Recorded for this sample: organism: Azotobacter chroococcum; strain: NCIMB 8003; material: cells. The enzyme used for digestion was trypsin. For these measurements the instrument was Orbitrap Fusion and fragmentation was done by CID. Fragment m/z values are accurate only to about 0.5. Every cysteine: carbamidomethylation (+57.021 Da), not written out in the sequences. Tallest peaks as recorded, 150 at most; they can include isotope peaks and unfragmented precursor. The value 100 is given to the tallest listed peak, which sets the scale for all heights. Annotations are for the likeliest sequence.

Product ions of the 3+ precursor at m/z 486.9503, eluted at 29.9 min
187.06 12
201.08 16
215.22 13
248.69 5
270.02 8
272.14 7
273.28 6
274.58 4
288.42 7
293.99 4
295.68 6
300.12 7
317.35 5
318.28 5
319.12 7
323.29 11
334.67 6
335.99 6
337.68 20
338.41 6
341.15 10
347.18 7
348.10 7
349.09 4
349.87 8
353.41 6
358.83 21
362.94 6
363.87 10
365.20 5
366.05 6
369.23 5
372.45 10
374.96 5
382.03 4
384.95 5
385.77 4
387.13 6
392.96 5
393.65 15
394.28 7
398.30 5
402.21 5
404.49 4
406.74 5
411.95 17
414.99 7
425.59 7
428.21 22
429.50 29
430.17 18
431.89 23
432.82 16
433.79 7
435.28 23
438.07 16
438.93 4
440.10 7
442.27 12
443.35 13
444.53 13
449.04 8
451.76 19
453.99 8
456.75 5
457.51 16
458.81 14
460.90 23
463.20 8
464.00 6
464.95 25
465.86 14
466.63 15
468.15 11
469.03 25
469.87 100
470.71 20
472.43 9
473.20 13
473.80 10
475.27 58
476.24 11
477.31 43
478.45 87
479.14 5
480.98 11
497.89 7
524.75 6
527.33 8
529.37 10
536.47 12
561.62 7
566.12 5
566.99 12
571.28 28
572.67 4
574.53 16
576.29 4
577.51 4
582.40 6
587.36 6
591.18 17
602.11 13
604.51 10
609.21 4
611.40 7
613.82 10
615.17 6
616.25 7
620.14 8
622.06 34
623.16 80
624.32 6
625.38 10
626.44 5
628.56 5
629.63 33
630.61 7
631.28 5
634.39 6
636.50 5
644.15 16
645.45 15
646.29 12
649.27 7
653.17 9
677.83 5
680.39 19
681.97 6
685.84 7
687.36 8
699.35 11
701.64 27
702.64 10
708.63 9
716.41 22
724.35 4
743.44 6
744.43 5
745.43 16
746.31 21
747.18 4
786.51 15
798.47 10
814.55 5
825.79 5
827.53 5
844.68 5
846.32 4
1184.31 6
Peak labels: y_4 475.27, y_5 +V 574.53, y_6 +A 645.45, y_7 +A 716.41, y_7++ 358.83, y_12++ 629.63, y_13++ +T 680.39, b_2 +VT 201.08, b_6 644.15, b_7 +V 743.44, b_7++ 372.45, b_8 +A 814.55, b_9++ +A 443.35, y_4 13C 476.24
Top hit: VTKEDAVAAVEAKK - firm, 98%
Calculated mass: 1457.8090 Da; Share of listed intensity explained: 14%; Bonds covered: 7 of 13; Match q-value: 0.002; Observed mass: 1457.829 Da; Residues the ladder does not order: K3-A6, E11-K14